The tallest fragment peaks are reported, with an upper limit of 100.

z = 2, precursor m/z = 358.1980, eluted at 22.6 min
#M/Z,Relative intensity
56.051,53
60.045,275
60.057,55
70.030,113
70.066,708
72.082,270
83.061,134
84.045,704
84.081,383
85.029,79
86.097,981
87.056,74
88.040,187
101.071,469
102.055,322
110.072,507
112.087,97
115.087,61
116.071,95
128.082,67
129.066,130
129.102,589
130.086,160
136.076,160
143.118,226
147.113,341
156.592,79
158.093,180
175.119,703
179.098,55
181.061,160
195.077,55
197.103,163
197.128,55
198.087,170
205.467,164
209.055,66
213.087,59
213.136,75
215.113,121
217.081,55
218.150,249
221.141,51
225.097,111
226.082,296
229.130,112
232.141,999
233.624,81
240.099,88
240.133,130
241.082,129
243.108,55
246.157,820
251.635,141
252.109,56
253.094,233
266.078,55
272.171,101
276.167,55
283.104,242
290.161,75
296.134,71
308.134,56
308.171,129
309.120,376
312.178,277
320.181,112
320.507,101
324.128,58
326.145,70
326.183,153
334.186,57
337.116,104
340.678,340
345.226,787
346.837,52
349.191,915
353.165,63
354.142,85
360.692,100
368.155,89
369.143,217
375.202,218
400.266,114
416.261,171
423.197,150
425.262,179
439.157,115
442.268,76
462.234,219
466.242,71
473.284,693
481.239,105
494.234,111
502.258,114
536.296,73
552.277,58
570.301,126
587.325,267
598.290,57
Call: QNGAIGR (high)
Modified residues: none
Formula: C28H50N12O10
Error: +5.8 ppm
Intensity explained: 40%
Bonds covered: 6 of 6
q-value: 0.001
Protein: ATP-dependent RNA helicase DHX15 (DHX15, O43143)
Protein positions: 409-415
Organism: Homo sapiens
Precursor neutral mass: 714.381 Da
Stretches of unproven order: none
Identified fragments: 84.045 [imm(Q-NH3)], 86.097 [imm(L/I)], 87.056 [imm(N)], 101.071 [a1], 112.087 [imm(R-NH3)], 158.093 [y1-NH3], 175.119 [y1], 215.113 [a2], 225.097 [b2-H2O], 226.082 [b2-NH3], 232.141 [y2], 243.108 [b2], 283.104 [b3-NH3], 345.226 [y3], 349.191 [precursor-H2O 2+], 354.142 [b4-NH3], 416.261 [y4], 466.242 [b5-H2O], 473.284 [y5], 570.301 [y6-NH3], 587.325 [y6]

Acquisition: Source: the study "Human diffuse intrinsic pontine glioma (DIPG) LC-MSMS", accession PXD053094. The sample derives from Homo sapiens. Recorded for this sample: material: anti-Flag immunoprecipitate from whole-cell lysate; extract: Flag affinity pull-down, SDS-PAGE gel bands. Cleaved with trypsin. Recorded with HCD fragmentation (instrument: Q Exactive HF).